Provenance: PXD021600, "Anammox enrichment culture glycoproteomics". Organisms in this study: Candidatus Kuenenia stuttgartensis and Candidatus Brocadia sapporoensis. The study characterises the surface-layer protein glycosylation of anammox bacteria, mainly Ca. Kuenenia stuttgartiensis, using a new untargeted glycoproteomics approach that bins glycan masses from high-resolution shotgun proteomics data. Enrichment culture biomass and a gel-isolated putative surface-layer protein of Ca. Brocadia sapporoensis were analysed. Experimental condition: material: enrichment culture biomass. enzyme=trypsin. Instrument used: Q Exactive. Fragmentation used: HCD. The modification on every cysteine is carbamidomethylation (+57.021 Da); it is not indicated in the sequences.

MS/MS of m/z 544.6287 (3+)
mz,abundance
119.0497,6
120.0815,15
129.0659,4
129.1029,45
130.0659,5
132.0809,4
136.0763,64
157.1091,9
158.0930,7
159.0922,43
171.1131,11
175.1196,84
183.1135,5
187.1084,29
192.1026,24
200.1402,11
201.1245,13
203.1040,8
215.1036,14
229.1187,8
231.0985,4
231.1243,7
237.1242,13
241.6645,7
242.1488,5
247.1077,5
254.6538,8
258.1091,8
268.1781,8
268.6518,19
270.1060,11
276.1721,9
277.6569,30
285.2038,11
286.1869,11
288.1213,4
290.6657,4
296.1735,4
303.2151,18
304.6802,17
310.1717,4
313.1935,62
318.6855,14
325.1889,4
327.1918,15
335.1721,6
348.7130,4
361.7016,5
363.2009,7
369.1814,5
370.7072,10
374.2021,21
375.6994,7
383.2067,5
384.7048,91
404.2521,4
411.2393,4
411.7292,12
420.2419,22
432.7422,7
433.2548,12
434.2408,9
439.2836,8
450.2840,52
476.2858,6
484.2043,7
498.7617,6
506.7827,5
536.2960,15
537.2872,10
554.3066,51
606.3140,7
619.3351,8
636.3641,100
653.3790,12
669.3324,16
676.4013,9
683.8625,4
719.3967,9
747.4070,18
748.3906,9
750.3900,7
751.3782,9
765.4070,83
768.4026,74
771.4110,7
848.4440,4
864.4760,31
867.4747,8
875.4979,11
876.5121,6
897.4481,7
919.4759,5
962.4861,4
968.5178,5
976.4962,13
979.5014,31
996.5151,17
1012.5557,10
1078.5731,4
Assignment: RKPGDVDVEWFKR
Match confidence: very strong
Bond coverage: 10 of 12; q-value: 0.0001; Measured neutral mass: 1630.864 Da; Order taken from the database: R1-K2, P3-G4
Peak identities:
* 120.0815 = imm(F)
* 157.1091 = y1-H2O
* 158.0930 = y1-NH3
* 159.0922 = imm(W)
* 175.1196 = y1
* 187.1084 = internal DV-CO
* 201.1245 = internal VE-CO
* 215.1036 = internal DV
* 229.1187 = internal VE
* 268.1781 = b2-NH3
* 268.6518 = b5-H2O^2
* 276.1721 = internal FK
* 277.6569 = b5^2
* 285.2038 = b2
* 286.1869 = y2-NH3
* 303.2151 = y2
* 310.1717 = y4-NH3^2
* 318.6855 = y4^2
* 327.1918 = b6^2
* 369.1814 = internal PGDV
* 374.2021 = y5-H2O^2
* 375.6994 = b7-H2O^2
* 383.2067 = y5^2
* 384.7048 = b7^2
* 432.7422 = y6^2
* 433.2548 = y3-NH3
* 434.2408 = b8^2
* 439.2836 = b4
* 450.2840 = y3
* 484.2043 = internal PGDVD
* 498.7617 = b9^2
* 536.2960 = b5-H2O
* 554.3066 = b5
* 619.3351 = y4-NH3
* 636.3641 = y4
* 653.3790 = b6
* 750.3900 = b7-H2O
* 751.3782 = b7-NH3
* 765.4070 = y5
* 768.4026 = b7
* 864.4760 = y6
* 867.4747 = b8
* 968.5178 = a9
* 979.5014 = y7
* 996.5151 = b9
* 1078.5731 = y8
Likely also present: YTEGALSAQDKHQASLLTSR [z=4] - y3 363.2009, y4 476.2858, y6 676.4013, y8 875.4979, y9 1012.5557